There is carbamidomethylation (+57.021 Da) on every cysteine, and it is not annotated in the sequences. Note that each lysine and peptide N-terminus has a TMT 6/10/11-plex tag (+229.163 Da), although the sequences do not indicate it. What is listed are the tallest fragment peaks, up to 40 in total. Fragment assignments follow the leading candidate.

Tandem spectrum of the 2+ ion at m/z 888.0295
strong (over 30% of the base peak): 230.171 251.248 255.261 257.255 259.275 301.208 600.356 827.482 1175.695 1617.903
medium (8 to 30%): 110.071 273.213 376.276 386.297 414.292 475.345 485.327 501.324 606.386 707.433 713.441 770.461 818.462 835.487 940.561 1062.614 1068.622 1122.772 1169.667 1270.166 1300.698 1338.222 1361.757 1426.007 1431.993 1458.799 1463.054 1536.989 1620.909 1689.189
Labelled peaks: 230.171 is intact tag; 273.213 is a1; 301.208 is b1; 376.276 is y1; 386.297 is a2; 414.292 is b2; 475.345 is y2; 485.327 is b3; 600.356 is b4; 606.386 is y3; 707.433 is y4; 713.441 is b5; 770.461 is b6; 818.462 is y5-NH3; 827.482 is b7; 835.487 is y5; 940.561 is b8; 1062.614 is y8; 1068.622 is b9; 1169.667 is b10; 1175.695 is y9; 1300.698 is b11; 1361.757 is y11
Suggested sequence: AIADLGGLQTMVK
Estimated confidence: 0.99
Could also be: none in contention
Theoretical neutral mass: 1774.0428 Da
Share of listed intensity explained: 51%
Bonds covered: 12 of 12
Neutral mass: 1774.044 Da
Order not fixed by the main ion series: none

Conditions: The sample was prepared from Mytilus galloprovincialis. Conditions of this sample: run type: fraction series; material: gills; mixed conditions: control, solvent control (acetone) and TDCPP 10 µg/L at 7 and 28 days; extract: high pH reversed-phase peptide fraction; fraction: fraction 7. Proteins were proteolysed with trypsin. Which instrument? LTQ Orbitrap Elite.